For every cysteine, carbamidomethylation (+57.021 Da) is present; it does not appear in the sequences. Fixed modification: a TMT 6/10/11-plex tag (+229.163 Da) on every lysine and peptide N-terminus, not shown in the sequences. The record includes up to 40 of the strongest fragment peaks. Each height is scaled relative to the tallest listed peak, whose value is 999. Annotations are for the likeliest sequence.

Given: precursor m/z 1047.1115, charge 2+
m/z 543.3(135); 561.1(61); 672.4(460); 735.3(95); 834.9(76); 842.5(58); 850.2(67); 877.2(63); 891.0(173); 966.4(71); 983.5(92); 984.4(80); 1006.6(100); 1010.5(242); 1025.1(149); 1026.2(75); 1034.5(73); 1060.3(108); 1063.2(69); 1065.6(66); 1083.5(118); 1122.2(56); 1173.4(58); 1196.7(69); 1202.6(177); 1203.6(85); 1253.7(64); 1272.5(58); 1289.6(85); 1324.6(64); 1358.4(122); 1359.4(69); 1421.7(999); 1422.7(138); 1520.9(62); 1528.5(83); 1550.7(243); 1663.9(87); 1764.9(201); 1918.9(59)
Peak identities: 842.5 = y8 | 1010.5 = y10 +PA | 1196.7 = y12 +SV | 1253.7 = y13 +G | 1324.6 = y14 +A | 1421.7 = y15 +P | 1550.7 = y16 +E | 1663.9 = y17 +I | 1764.9 = y18 +T | 543.3 = b3 +VTI | 984.4 = b8 | 1083.5 = b9 +V | 1520.9 = b14 | 1918.9 = b18 | 966.4 = b8-H2O | 1065.6 = b9-H2O | 672.4 = y6 or b4 | 1422.7 = y15 iso1
Likeliest peptide: VTIEPAGSVPALGVTPTVR, probability 99%
Modifications: only the fixed ones
Calculated monoisotopic mass: 2092.2095 Da
Bonds covered: 12 of 18
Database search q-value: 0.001
Precursor neutral mass: 2092.208 Da

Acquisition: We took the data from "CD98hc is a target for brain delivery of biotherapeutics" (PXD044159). The analysed material came from Homo sapiens. Peptides were generated by digestion with trypsin. Instrument used: Orbitrap Fusion. Fragmentation used: CID. Expect fragment mass errors of up to 0.5 m/z.